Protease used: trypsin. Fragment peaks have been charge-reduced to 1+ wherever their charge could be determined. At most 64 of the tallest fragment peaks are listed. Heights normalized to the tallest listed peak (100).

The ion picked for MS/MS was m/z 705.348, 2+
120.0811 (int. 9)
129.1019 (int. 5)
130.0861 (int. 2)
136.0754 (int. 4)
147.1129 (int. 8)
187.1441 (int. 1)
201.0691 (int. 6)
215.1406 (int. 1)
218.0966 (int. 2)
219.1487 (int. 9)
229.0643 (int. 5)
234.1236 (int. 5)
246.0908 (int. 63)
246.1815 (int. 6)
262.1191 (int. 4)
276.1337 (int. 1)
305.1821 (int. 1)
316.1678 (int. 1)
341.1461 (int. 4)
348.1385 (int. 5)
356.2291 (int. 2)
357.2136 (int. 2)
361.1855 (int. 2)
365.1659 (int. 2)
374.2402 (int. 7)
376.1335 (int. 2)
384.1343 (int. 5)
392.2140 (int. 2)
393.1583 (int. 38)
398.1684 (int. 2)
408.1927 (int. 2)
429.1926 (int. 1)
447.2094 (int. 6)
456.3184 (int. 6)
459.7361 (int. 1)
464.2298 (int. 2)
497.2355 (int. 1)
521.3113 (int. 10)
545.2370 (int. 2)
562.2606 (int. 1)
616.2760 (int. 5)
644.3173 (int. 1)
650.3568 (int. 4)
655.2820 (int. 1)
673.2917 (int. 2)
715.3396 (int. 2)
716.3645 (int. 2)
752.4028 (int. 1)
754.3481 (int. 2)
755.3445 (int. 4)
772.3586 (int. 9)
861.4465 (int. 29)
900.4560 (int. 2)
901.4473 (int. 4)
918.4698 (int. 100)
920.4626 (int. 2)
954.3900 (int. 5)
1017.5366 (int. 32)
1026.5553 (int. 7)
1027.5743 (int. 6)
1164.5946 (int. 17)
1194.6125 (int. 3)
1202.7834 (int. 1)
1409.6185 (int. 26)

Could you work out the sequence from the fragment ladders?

The precursor ion at m/z 705.348 carries charge 2+, so its neutral mass is 1408.681 Da.

The y-ion series, read from the C-terminus, with a start of 19.018 (water plus a proton):
y1 147.1129: +128.0951 = K
y2 246.1815: +99.0686 = V
y3 374.2402: +128.0587 = Q
y4 521.3113: +147.0711 = F
y5 650.3568: +129.0455 = E
y7 861.4465: +211.0897 = possibly N + P
y8 918.4698: +57.0233 = G
y9 1017.5366: +99.0668 = V
Last y ion to whole peptide (MH+): 392.15 = an unread stretch

b series from the N-terminal end, starting value H+ (1.007):
b2 246.0908: +245.0835 = possibly M + N
b3 393.1583: +147.0675 = F

Combined: [245.0835]FVG[211.0897]EFQVK. These steps give only the mass of each gap.

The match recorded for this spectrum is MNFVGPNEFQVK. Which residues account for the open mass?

MN weighs 245.083, for the gap of 245.0835.
PN weighs 211.096, for the gap of 211.0897.
Its calculated mass is 1408.681 Da, and the precursor gives 1408.681.

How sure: confident, 99%
Marked peaks: 147.1129 [y1]; 246.1815 [y2]; 374.2402 [y3]; 521.3113 [y4]; 650.3568 [y5]; 861.4465 [y7]; 918.4698 [y8]; 459.7361 [y8++]; 1017.5366 [y9]; 246.0908 [b2]; 393.1583 [b3]; 129.1019 [y1-H2O]; 130.0861 [y1-NH3]; 356.2291 [y3-H2O]; 357.2136 [y3-NH3]; 900.4560 [y8-H2O]; 901.4473 [y8-NH3]; 229.0643 [b2-NH3]; 376.1335 [b3-NH3]; 218.0966 [a2]; 365.1659 [a3]; 234.1236 [internal NF-CO]; 262.1191 [internal NF]; 276.1337 [internal FQ]; 341.1461 [internal PNE]; 361.1855 [internal NFV]; 398.1684 [internal GPNE]; 616.2760 [internal PNEFQ]; 715.3396 [internal PNEFQV]; 120.0811 [immonium F]